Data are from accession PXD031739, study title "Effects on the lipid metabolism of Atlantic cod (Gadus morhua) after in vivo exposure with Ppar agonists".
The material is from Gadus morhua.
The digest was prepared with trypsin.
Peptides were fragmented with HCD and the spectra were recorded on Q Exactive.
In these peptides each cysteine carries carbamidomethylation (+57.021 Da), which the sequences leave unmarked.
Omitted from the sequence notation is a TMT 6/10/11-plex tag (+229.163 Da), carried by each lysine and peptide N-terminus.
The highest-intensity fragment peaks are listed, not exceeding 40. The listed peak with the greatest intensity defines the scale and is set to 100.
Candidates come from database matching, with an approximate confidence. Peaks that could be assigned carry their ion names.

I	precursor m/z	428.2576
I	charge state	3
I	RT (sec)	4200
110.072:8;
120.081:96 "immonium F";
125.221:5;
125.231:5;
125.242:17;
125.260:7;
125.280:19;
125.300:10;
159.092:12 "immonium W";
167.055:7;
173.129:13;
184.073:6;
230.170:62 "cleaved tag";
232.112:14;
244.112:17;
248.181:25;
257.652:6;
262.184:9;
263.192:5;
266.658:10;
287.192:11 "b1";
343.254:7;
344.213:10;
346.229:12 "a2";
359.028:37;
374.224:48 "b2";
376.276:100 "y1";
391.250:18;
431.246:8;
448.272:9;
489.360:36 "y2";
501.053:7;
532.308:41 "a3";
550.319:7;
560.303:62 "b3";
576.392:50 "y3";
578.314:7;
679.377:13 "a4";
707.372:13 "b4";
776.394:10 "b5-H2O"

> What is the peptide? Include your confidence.
GSWFSLK (confident)

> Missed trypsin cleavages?
There are none.

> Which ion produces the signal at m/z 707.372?
The signal at m/z 707.372 corresponds to b4, namely the first 4 residues (GSWF), charge 1+.